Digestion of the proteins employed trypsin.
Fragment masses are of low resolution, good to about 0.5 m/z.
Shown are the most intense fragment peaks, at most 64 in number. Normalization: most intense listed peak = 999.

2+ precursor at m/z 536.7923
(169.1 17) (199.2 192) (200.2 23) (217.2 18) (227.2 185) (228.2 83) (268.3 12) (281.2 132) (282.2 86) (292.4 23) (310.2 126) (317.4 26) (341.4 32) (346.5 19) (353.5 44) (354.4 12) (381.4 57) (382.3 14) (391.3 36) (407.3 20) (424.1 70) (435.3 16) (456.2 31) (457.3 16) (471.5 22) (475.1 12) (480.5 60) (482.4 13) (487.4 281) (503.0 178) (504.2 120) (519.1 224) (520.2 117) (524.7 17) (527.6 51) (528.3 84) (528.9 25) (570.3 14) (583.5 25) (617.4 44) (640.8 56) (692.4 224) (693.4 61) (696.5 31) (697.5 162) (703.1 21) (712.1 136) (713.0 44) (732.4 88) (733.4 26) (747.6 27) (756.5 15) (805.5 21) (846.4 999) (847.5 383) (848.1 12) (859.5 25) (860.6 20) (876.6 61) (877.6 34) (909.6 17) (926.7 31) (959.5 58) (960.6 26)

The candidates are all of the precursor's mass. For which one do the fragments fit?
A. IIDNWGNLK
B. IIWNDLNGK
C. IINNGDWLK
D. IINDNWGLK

D (IINDNWGLK). The b and y ion matches total 8 for A, 7 for B, 9 for C and 14 for D.

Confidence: 99%
Assignments: a2 199.2, b2 227.2, y3 317.4, b3 341.4, b4 456.2, b5 570.3, y5 617.4, y6 732.4, y6 13C 733.4, y7 846.4, y7 13C 847.5, y8 959.5, y8 13C 960.6